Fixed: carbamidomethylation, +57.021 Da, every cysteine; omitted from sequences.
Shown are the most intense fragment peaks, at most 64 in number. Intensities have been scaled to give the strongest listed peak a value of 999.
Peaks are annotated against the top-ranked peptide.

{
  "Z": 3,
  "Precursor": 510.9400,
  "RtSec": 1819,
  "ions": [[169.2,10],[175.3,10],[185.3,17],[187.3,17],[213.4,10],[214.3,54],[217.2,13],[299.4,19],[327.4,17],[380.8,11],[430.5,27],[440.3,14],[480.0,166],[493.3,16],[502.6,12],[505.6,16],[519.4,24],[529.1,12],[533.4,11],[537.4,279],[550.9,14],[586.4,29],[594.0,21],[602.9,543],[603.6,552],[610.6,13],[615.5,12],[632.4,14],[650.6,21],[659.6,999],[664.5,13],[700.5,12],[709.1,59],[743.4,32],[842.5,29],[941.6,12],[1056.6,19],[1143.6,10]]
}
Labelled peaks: 480.0 = y8²⁺, 537.4 = y9²⁺, 602.9 = y10²⁺, 709.1 = y12²⁺, 214.3 = b3, 842.5 = y7-NH3, 594.0 = y10-H2O²⁺, 650.6 = y11-H2O²⁺, 659.6 = y5 or y11²⁺
Sequence: GGVIMDVVTREQAR
Conf.: 0.99
Modifications: none | Molecular formula: C63H111N21O21S | Precursor mass error: -0.2 ppm | Matched intensity: 69% | Backbone bonds with an ion: 5 of 13 | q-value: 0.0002 | Precursor neutral mass: 1529.798 Da

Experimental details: The sample: run type: fraction series; organism: Candidatus Nanohaloarchaeum antarcticus with Halorubrum lacusprofundi (enrichment co-culture); material: cells (whole cell protein extract); extract: SDS-PAGE gel slice, in-gel trypsin digest; fraction: gel slice below 52 kDa. Digestion protease: trypsin. The instrument was Orbitrap Fusion Lumos. The fragment scans are low resolution (about ±0.5 m/z).